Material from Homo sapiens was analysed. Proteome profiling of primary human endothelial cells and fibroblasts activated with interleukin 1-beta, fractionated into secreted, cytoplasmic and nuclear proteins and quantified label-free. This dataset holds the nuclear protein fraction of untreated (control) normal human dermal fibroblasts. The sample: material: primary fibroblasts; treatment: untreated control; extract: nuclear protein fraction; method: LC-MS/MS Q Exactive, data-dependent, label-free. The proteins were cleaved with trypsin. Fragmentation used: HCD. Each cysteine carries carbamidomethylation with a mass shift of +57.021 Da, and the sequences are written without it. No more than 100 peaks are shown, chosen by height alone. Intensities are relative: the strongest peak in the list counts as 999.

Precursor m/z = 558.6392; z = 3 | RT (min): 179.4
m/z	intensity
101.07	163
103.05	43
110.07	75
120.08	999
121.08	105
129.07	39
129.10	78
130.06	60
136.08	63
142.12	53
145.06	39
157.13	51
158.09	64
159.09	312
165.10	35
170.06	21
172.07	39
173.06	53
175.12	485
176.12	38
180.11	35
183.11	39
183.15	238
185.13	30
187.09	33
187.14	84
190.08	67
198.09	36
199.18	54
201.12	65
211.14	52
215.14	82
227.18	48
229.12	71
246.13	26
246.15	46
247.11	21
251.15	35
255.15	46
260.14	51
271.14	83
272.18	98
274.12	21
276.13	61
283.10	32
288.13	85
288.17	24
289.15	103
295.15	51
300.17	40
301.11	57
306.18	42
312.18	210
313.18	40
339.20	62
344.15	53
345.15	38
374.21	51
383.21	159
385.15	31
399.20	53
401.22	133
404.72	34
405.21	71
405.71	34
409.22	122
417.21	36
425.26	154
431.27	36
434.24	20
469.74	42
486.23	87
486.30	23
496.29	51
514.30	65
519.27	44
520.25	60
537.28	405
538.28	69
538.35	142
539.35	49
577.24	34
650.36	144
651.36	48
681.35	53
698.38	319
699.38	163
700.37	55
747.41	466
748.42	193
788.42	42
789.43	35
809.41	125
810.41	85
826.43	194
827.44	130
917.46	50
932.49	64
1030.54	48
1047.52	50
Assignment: ITWLLN[Deamidated]GQPIQYAR (confidence 99%)
Mods: deamidation on N6; Calculated mass: 1672.8937 Da; Share of listed intensity explained: 39%; Bonds covered: 11 of 13; Protein's organism: Homo sapiens; Order not fixed by the main ion series: I1-T2, G7-Q8
Peak annotations: 175.12 = y1; 747.41 = y6; 537.28 = y4; 159.09 = Imm-W; 748.42 = y6+i; 101.07 = Imm-Q; 383.21 = b3-18; 650.36 = y5; 401.22 = b3; 409.22 = y3; 187.14 = a2; 215.14 = b2; 405.21 = int IQY; 538.28 = y4+i; 514.30 = b4; 158.09 = y1-17; 932.49 = y8; 136.08 = Imm-Y; 339.20 = int QPI; 520.25 = y4-17; 301.11 = int N[Deamidated]GQ; 496.29 = b4-18; 374.21 = y6^2; 1047.52 = y9; 651.36 = y5+i; 246.15 = y2; 519.27 = y4-18; 176.12 = y1+i